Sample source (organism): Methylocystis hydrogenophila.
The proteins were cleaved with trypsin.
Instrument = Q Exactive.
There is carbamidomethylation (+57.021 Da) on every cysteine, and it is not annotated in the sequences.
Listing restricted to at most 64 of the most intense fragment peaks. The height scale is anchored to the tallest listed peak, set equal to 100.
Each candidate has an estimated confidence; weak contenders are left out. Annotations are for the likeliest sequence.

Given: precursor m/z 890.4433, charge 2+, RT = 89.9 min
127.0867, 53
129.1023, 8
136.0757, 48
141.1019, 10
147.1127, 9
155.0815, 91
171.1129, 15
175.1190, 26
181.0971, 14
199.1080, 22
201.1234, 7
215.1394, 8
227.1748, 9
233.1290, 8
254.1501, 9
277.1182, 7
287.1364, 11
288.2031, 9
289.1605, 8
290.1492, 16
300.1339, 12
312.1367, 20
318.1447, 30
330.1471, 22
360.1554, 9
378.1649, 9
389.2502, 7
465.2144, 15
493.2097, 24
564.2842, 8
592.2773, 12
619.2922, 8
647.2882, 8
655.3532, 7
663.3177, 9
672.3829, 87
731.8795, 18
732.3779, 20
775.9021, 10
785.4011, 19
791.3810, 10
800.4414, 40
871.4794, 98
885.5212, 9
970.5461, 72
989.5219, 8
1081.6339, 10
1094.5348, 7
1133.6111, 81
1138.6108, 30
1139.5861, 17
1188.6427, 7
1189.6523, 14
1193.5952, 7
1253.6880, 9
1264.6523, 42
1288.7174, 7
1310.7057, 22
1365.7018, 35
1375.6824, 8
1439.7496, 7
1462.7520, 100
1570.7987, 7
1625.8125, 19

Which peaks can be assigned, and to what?
175.1190 (y1 +R); 288.2031 (y2 +I); 389.2502 (y3 +T); 672.3829 (y5 +PW); 800.4414 (y6 +Q); 871.4794 (y7 +A); 970.5461 (y8 +V); 1133.6111 (y9 +Y); 1264.6523 (y10 +M); 1365.7018 (y11 +T); 1462.7520 (y12 +P); 731.8795 (y12++); 1625.8125 (y13 +Y); 155.0815 (b2 +GP); 318.1447 (b3 +Y); 647.2882 (b6 +PTM); 655.3532 (y5-NH3); 300.1339 (b3-H2O); 127.0867 (a2); 290.1492 (a3); 619.2922 (a6); 171.1129 (internal-VA); 181.0971 (internal-PT-H2O); 199.1080 (internal-PT); 215.1394 (internal-TI); 312.1367 (internal-PTM-H2O); 330.1471 (internal-PTM); 465.2144 (internal-MYVA); 493.2097 (internal-YPTM); 592.2773 (internal-PTMYV); 663.3177 (internal-PTMYVA); 136.0757 (immonium Y); 732.3779 (y12++ isotope)

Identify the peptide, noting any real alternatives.
#1 GPYPTMYVAQPWTIR (99%)

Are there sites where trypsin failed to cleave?
No site was missed.

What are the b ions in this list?
b2, b3 and b6.